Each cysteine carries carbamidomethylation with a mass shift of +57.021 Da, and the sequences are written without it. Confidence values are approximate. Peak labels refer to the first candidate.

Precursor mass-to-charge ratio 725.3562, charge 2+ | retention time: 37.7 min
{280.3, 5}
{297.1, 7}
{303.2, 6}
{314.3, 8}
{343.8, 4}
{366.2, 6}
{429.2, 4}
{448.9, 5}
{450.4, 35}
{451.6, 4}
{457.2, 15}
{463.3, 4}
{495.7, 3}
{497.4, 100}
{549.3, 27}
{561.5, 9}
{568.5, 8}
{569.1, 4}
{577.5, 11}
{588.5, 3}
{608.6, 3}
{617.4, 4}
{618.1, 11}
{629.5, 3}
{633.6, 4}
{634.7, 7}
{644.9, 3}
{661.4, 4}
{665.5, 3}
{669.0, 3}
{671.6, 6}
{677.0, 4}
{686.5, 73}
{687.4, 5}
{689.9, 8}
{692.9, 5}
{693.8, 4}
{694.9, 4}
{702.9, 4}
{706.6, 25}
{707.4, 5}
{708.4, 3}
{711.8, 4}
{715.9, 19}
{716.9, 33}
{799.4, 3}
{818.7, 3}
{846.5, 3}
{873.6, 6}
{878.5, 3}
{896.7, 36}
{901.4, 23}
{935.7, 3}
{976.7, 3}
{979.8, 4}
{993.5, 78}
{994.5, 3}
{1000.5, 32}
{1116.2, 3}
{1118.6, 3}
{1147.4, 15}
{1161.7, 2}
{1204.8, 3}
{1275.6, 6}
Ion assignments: [(303.2, "y3 +GAR"), (450.4, "y4 +F"), (549.3, "y5 +V"), (686.5, "y6 +H"), (343.8, "y6++"), (799.4, "y7 +I"), (896.7, "y8 +P"), (448.9, "y8++"), (993.5, "y9 +P"), (497.4, "y9++"), (577.5, "y10++ +C"), (297.1, "b3 +[-17.0265]-QAN"), (457.2, "b4 +C"), (901.4, "b8"), (1000.5, "b9 +V"), (1147.4, "b10 +F"), (1204.8, "b11 +G"), (1275.6, "b12 +A"), (280.3, "b3-NH3"), (429.2, "a4"), (687.4, "y6 M+1"), (994.5, "y9 M+1")]
Plausible peptides:
1) [-17.0265]-QANCPPIHVFGAR (99%)
Chemical formula: C64H96N20O17S; Theoretical neutral mass: 1448.6983 Da; Cleavages seen: 10 of 12; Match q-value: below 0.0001; Measured neutral mass: 1448.698 Da; Order not shown by the fragments: Q1-N3

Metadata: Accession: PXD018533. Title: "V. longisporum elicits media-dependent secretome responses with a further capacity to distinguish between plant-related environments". Organism(s): Verticillium longisporum. Experimental condition: strain: Vl43; material: culture supernatant (exoproteome); medium: simulated xylem medium; time: 4 days in test medium after 4 days pre-culture. The proteins were cleaved with trypsin. Tandem mass spectra were obtained on LTQ Orbitrap Velos by means of CID fragmentation. MS2 resolution: low (0.5 m/z tolerance).